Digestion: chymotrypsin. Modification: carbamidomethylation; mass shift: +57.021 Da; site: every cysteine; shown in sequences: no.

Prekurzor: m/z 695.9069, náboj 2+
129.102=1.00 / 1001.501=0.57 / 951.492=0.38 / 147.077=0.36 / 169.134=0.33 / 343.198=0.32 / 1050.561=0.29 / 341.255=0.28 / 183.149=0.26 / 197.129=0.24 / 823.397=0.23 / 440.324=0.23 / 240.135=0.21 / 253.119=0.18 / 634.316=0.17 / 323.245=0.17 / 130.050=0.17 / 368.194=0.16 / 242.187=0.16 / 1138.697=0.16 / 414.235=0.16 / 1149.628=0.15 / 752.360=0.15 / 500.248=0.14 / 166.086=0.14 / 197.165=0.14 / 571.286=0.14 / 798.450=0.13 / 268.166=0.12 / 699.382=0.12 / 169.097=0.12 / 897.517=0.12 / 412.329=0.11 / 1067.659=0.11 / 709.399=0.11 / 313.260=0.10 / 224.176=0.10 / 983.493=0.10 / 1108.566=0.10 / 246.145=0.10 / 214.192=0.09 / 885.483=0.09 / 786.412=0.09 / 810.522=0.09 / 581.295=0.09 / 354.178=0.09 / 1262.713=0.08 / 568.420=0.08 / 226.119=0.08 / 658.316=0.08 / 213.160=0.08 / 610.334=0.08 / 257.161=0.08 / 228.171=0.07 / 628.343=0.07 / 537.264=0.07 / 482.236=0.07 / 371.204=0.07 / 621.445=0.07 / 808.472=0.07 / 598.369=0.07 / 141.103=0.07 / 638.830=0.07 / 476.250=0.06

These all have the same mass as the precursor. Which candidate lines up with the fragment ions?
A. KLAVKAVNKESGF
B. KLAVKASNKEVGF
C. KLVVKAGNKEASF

Select C (KLVVKAGNKEASF).

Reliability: secure
Explained peaks:
y1: 166.086
a2: 214.192
b2-H2O: 224.176
b2: 242.187
y2: 253.119
KAG internal: 257.161
a3: 313.260
b3-H2O: 323.245
b3: 341.255
KAGN internal: 371.204
a4: 412.329
b4: 440.324
y9^2: 476.250
b5: 568.420
y5: 581.295
b6-H2O: 621.445
y7: 752.360
b8: 810.522
y8: 823.397
y9: 951.492
y10: 1050.561
b10: 1067.659
b11: 1138.697
y11: 1149.628
y12: 1262.713